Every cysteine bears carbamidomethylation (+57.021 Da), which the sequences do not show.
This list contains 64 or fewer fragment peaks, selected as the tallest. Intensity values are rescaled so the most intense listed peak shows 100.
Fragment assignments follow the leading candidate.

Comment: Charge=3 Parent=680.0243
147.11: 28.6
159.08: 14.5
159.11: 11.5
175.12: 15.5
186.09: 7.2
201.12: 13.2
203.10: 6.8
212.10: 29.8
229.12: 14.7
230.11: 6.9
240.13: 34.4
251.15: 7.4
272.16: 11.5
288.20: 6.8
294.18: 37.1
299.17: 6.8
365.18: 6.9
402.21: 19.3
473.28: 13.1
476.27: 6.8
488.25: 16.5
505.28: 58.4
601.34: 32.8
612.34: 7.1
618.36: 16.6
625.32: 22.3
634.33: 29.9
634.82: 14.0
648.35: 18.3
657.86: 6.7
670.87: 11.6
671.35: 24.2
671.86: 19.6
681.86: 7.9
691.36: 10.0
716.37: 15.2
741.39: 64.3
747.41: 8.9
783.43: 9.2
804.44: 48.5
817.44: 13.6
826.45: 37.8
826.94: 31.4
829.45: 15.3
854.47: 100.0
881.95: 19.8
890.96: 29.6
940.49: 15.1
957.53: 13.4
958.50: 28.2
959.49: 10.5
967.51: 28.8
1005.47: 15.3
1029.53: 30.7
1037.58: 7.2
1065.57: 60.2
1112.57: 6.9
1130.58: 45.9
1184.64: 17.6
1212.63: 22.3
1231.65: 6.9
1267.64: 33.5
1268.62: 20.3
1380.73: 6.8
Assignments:
m/z 175.12: y1
m/z 473.28: y4
m/z 601.34: y5
m/z 716.37: y6
m/z 829.45: y7
m/z 958.50: y8
m/z 1029.53: y9
m/z 1130.58: y10
m/z 1267.64: y11
m/z 634.33: y11++
m/z 1380.73: y12
m/z 747.41: y13++
m/z 826.45: y15++
m/z 890.96: y16++
m/z 940.49: y17++
m/z 159.08: b2
m/z 505.28: b10++
m/z 1112.57: y10-H2O
m/z 625.32: y11-H2O++
m/z 681.86: y12-H2O++
m/z 817.44: y15-H2O++
m/z 881.95: y16-H2O++
m/z 240.13: b3-H2O
m/z 272.16: SAL internal
m/z 299.17: QGI internal
Proposed peptide: ASVESALIHTAELDQGIQR
Reliability: 99%
Competing matches: none
Modifications: none; Molecular formula: C86H144N26O31; Mass error: +1.0 ppm; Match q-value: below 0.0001; Protein: Membrane endopeptidase (BATR1942_10750, A0ABM5LYW7); Protein positions: 110-128; Taxon: Bacillus atrophaeus; Precursor neutral mass: 2037.051 Da

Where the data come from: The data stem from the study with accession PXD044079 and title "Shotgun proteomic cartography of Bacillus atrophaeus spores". Taxon: Bacillus atrophaeus ATCC 9372. Sample details: strain: ATCC 9372; material: spores; extract: SDS-PAGE single band, trypsin digest. The protein sample was treated with trypsin for digestion. MS/MS acquired on Q Exactive HF.